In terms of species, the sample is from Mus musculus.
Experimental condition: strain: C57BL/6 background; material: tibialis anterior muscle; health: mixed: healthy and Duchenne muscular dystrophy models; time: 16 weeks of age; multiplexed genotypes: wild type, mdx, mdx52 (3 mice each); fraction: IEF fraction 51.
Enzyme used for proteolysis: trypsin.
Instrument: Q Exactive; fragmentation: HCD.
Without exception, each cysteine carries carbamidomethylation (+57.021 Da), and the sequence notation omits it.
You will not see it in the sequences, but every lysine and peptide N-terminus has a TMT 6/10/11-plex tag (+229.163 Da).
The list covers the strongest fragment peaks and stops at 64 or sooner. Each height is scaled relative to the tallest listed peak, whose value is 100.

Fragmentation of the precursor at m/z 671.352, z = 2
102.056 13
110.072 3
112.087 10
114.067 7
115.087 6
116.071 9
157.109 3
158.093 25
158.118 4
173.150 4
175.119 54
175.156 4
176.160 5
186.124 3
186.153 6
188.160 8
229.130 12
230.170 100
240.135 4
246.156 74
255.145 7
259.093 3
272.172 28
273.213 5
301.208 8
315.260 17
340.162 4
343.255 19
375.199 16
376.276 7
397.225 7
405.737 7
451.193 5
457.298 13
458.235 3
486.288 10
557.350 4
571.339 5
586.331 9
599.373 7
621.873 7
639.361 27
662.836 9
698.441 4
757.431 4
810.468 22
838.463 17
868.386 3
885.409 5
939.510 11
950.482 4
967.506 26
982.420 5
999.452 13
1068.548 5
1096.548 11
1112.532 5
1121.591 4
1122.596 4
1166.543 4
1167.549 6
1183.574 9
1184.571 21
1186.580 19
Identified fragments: y1 +R = 175.119, y2 +A = 246.156, y3 +E = 375.199, y8 = 885.409, y9 +N = 999.452, b1 +L = 343.255, b2 +N = 457.298, b3 +N = 571.339, b6 +D[Dehydrated]GL = 838.463, b7 +E = 967.506, b8 +E = 1096.548, y1-H2O = 157.109, y1-NH3 = 158.093, y2-NH3 = 229.130, y8-NH3 = 868.386, y9-NH3 = 982.420, b7-NH3 = 950.482, a1 = 315.260, a6 = 810.468, a7 = 939.510, a8 = 1068.548, parent-NH3^2 = 662.836, EE internal = 259.093, imm. E = 102.056, imm. R-NH3 = 112.087, tag ion = 230.170
Interpretation: LNND[Dehydrated]GLEEAR
ID confidence: probable
PTMs: dehydration on D4; Monoisotopic mass: 1340.6887 Da; Cleavages seen: 7 of 9; Residues the ladder does not order: D4-L6